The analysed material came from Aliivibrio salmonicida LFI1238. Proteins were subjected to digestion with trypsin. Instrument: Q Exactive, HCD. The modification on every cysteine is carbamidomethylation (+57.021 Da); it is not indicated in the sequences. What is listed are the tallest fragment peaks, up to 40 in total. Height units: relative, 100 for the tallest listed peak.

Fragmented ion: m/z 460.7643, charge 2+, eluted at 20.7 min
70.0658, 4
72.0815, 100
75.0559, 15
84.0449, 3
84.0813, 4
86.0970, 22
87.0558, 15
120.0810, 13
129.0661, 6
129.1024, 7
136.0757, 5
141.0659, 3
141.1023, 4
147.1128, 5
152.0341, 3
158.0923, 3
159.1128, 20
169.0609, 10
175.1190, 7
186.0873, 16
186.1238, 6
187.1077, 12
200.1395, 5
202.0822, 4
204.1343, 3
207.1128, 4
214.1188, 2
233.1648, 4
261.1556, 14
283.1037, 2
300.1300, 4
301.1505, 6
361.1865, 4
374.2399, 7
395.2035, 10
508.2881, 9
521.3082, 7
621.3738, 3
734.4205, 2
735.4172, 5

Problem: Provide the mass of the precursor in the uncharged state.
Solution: 919.514 Da, i.e. (m/z − 1.00728) × 2.

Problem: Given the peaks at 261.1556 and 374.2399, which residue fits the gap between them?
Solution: The spacing of 113.0843 matches leucine or isoleucine (L/I), whose residue mass is 113.0841.

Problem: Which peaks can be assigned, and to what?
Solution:
m/z 147.1128: y1 +K
m/z 204.1343: y2 +G
m/z 261.1556: y3 +G
m/z 374.2399: y4 +I
m/z 521.3082: y5 +F
m/z 734.4205: y7 +NV
m/z 187.1077: b2 +VS
m/z 301.1505: b3 +N
m/z 129.1024: y1-H2O
m/z 186.1238: y2-H2O
m/z 159.1128: a2
m/z 202.0822: SN internal
m/z 214.1188: NV internal
m/z 361.1865: NVF internal
m/z 72.0815: immonium V
m/z 84.0813: immonium K-NH3
m/z 86.0970: immonium L/I
m/z 87.0558: immonium N
m/z 120.0810: immonium F

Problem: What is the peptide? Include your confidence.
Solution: VSNVFIGGK 0.99
Likely interfering peptide: GQNLLGYR (2+), giving y1 175.1190, b2 186.0873, b3 300.1300, y3 395.2035, y4 508.2881, y5 621.3738, y6 735.4172